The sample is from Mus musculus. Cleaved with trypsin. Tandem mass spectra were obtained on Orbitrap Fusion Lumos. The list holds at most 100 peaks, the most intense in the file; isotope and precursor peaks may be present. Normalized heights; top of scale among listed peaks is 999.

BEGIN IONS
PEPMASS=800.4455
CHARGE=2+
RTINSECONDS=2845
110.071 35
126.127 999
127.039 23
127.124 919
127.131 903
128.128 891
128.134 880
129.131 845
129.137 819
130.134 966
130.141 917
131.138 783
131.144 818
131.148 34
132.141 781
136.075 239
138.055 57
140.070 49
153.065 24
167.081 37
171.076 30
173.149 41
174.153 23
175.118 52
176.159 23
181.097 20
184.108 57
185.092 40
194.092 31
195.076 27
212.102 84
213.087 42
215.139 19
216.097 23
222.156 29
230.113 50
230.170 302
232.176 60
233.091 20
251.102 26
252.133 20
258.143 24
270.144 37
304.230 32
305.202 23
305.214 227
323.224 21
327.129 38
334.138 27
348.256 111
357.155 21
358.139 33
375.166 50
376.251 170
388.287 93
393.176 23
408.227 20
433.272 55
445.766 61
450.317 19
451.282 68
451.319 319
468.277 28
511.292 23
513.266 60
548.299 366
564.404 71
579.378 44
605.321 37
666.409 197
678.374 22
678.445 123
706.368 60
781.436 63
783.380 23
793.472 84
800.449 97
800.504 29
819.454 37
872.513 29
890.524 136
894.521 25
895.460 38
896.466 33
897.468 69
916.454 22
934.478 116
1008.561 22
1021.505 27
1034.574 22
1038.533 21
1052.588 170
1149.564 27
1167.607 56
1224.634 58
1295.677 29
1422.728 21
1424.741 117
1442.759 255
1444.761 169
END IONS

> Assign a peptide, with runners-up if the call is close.
1. [+304.2071]-AGN[+0.9840]GTLDSQK[+304.2071] [99%]

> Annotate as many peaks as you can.
126.127 reporter | 127.124 reporter | 127.131 reporter | 128.128 reporter | 128.134 reporter | 129.131 reporter | 129.137 reporter | 130.134 reporter | 130.141 reporter | 131.138 reporter | 131.144 reporter | 131.148 reporter | 132.141 reporter | 305.214 intact tag | 348.256 a1 | 376.251 b1 | 433.272 b2 | 451.319 y1 | 548.299 b3 | 579.378 y2 | 605.321 b4 | 666.409 y3 | 678.374 a5 | 706.368 b5 | 781.436 y4 | 800.449 p^2+ | 819.454 b6 | 894.521 y5 | 934.478 b7 | 1021.505 b8 | 1034.574 y7-H2O | 1052.588 y7 | 1149.564 b9 | 1167.607 y8 | 1224.634 y9